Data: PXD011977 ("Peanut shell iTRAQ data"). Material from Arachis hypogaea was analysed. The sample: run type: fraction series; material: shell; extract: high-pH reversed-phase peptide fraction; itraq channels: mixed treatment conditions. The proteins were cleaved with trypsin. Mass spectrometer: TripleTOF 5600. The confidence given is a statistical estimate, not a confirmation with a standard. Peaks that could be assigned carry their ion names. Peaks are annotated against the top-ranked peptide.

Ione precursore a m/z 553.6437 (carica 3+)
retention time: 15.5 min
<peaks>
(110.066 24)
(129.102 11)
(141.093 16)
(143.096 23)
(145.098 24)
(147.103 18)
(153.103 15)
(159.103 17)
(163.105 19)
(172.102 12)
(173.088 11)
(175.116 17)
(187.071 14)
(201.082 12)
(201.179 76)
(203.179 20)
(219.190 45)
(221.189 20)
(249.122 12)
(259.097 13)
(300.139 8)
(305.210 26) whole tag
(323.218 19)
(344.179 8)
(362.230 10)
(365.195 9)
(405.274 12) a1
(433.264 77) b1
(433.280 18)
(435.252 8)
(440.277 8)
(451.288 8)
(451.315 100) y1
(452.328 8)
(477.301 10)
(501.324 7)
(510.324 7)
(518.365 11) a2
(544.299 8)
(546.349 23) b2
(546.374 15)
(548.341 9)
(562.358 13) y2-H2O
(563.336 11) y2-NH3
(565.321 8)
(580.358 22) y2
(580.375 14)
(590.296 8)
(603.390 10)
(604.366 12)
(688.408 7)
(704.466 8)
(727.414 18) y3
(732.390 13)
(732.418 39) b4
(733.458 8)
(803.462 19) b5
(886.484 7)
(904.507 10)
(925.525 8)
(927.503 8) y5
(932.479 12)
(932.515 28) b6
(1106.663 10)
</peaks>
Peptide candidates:
1. (itraq8)-QLGEAEFEK(itraq8) (99%)
PTMs: an iTRAQ 8-plex tag on the N-terminus and an iTRAQ 8-plex tag on K9 | Chemical formula: C60[13C]14H119N17[15N]2O23 | Monoisotopic mass: 1657.9137 Da | Mass error: -2.6 ppm | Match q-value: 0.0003 | Neutral mass: 1657.909 Da | Order not fixed by the main ion series: G3-E4